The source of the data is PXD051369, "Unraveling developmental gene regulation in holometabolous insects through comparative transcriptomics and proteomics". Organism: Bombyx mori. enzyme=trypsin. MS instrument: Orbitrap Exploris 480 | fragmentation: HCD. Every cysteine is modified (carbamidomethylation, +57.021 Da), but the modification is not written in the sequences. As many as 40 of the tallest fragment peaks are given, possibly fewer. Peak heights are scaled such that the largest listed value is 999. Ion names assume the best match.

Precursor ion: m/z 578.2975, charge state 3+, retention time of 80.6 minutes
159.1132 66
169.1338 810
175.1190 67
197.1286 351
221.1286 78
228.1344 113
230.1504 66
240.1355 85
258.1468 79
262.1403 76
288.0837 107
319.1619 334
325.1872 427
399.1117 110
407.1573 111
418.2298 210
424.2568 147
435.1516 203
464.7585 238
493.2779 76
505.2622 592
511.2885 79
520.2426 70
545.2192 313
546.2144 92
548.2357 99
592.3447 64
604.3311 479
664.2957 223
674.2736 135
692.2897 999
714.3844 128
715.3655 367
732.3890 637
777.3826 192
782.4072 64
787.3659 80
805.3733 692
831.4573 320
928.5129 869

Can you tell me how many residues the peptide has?
16 residues long.

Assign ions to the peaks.
692.2897 [b6]; 928.5129 [y9]; 169.1338 [internal-PV-CO]; 805.3733 [b7]; 732.3890 [y7]; 505.2622 [y5]; 604.3311 [y6]; 325.1872 [internal-PVQ]; 715.3655 [y7-NH3]; 197.1286 [internal-PV]; 319.1619 [y3]; 831.4573 [y8]; 545.2192 [b5]; 464.7585 [y9^2]; 664.2957 [a6]; 418.2298 [y4]; 435.1516 [internal-N[Deamidated]GDF]; 777.3826 [a7]; 424.2568 [internal-PVQV]; 674.2736 [b6-H2O]; 714.3844 [y7-H2O]; 228.1344 [internal-VQ]; 288.0837 [internal-N[Deamidated]GD]; 240.1355 [b2-H2O]; 787.3659 [b7-H2O]; 511.2885 [internal-PVQVS]; 258.1468 [b2]; 262.1403 [y2]; 230.1504 [a2]

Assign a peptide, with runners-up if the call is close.
KEN[Deamidated]GDFIPVQVSVGDK, good